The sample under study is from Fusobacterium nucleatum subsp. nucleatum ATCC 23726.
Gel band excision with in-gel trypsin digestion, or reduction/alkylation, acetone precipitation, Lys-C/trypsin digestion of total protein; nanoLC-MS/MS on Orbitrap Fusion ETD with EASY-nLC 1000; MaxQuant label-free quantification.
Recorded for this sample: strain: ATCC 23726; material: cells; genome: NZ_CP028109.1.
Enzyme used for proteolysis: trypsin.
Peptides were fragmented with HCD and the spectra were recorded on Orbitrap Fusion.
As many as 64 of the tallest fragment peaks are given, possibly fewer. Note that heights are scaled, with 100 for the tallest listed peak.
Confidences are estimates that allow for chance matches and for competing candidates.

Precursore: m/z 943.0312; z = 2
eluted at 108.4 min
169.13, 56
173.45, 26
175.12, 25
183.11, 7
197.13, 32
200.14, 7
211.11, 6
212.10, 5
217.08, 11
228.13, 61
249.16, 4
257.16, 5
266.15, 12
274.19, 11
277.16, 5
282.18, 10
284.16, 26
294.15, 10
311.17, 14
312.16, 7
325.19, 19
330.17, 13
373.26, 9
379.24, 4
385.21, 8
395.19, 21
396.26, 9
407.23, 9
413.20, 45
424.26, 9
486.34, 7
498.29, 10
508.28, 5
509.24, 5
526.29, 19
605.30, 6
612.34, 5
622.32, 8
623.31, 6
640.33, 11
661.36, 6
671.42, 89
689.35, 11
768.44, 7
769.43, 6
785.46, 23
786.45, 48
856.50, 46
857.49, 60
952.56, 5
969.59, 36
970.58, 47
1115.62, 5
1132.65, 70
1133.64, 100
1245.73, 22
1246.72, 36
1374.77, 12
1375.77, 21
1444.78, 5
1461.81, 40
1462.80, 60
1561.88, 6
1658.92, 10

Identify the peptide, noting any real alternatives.
  LNPVSEIYLANGQLVVR 0.99

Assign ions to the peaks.
y6+ 671.42
y10+ 1132.65
b2+ 228.13
y13+ 13C 1462.80
internal PV-CO 169.13
y8+ 856.50
internal PVSE 413.20
y13+ 1461.81
y9+ 969.59
internal PV 197.13
internal PVS 284.16
y1+ 175.12
y7+ 785.46
y11+ 1245.73
b3+ 325.19
internal PVSEI 526.29
internal NPV 311.17
internal SEI 330.17
internal PVS-H2O 266.15
y12+ 1374.77
internal PVSEIY 689.35
y2+ 274.19
internal SE 217.08
b6+ 640.33
a4+ 396.26
b4-NH3+ 407.23
y3+ 373.26
b4+ 424.26
b6-H2O+ 622.32
a2+ 200.14
y7-NH3+ 768.44
internal SEI-H2O 312.16
y4+ 486.34
b2-NH3+ 211.11
b6-NH3+ 623.31
a6+ 612.34
internal IY 277.16
internal NP 212.10
y13-NH3+ 1444.78
y10-NH3+ 1115.62
y2-NH3+ 257.16
y9-NH3+ 952.56
internal IY-CO 249.16

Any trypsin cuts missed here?
None.

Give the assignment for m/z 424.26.
m/z 424.26 is assigned as b4+, that is, the first 4 residues (LNPV), charge 1+.